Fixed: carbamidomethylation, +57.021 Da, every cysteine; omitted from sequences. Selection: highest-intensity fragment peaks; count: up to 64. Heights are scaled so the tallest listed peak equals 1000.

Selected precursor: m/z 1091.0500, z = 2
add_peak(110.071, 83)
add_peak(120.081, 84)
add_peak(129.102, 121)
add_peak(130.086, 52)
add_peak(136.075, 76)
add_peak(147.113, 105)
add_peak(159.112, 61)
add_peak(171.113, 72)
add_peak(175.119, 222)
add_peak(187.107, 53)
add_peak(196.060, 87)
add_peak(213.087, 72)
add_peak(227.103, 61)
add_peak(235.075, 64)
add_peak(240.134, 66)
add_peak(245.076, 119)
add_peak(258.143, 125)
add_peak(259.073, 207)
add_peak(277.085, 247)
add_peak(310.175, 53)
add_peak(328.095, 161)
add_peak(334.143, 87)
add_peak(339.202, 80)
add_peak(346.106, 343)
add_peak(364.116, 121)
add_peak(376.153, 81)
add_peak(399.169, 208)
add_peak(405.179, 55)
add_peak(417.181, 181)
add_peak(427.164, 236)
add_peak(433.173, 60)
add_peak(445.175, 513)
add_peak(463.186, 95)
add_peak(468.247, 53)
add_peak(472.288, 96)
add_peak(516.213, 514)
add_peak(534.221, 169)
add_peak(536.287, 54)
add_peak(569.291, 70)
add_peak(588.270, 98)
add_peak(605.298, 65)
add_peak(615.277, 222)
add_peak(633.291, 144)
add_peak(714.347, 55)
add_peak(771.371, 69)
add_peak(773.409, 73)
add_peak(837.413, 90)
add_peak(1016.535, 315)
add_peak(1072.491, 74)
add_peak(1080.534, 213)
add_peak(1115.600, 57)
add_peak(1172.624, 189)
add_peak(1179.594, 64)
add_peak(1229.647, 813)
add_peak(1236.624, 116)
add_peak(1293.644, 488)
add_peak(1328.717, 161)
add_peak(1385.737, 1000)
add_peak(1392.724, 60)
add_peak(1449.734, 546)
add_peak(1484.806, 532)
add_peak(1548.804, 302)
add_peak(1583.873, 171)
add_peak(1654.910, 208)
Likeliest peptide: EM(+15.99)SVAVVGVGGVGSVTAEM(+15.99)LTR (0.99)
Mods: oxidation on M2 and oxidation on M19 | Elemental formula: C90H157N25O33S2 | Theoretical neutral mass: 2180.0817 Da | Matched intensity: 82% | Bonds covered: 14 of 21 | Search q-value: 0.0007 | Observed mass: 2180.085 Da | Stretches of unproven order: E1-M2, G13-V15, T16-E18, M19-T21
Fragment ions: int. SV-CO = 159.112; int. VA = 171.113; y1+ = 175.119; int. SV = 187.107; b2-CH4SO+ = 213.087; int. M(+15.99)S = 235.075; int. SVA-H2O = 240.134; int. SVA = 258.143; b2-H2O+ = 259.073; b2+ = 277.085; int. M(+15.99)SV = 334.143; b3-H2O+ = 346.106; b3+ = 364.116; int. M(+15.99)SVA = 405.179; b4-H2O+ = 445.175; b4+ = 463.186; y4-CH4SO+ = 472.288; b5-H2O+ = 516.213; b5+ = 534.221; y4+ = 536.287; b6-CH4SO+ = 569.291; a6+ = 605.298; b6-H2O+ = 615.277; b6+ = 633.291; b7-H2O+ = 714.347; b8-H2O+ = 771.371; y7-CH4SO+ = 773.409; y7+ = 837.413; y10-CH4SO+ = 1016.535; y10+ = 1080.534; y11-CH4SO+ = 1115.600; y12-CH4SO+ = 1172.624; y11+ = 1179.594; y13-CH4SO+ = 1229.647; y12+ = 1236.624; y13+ = 1293.644; y14-CH4SO+ = 1328.717; y15-CH4SO+ = 1385.737; y14+ = 1392.724; y15+ = 1449.734; y16-CH4SO+ = 1484.806; y16+ = 1548.804; y17-CH4SO+ = 1583.873; y18-CH4SO+ = 1654.910

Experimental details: Species in the dataset: Spodoptera frugiperda and Trichoplusia ni. Experimental condition: strain: Sf21; material: cells; extract: tryptic peptides, high pH reversed-phase prefractionated; method: MaxQuant Andromeda peak list, HCD FTMS. The proteins were cleaved with trypsin. Fragment m/z values are singly charged equivalents where a charge could be assigned, and as recorded otherwise.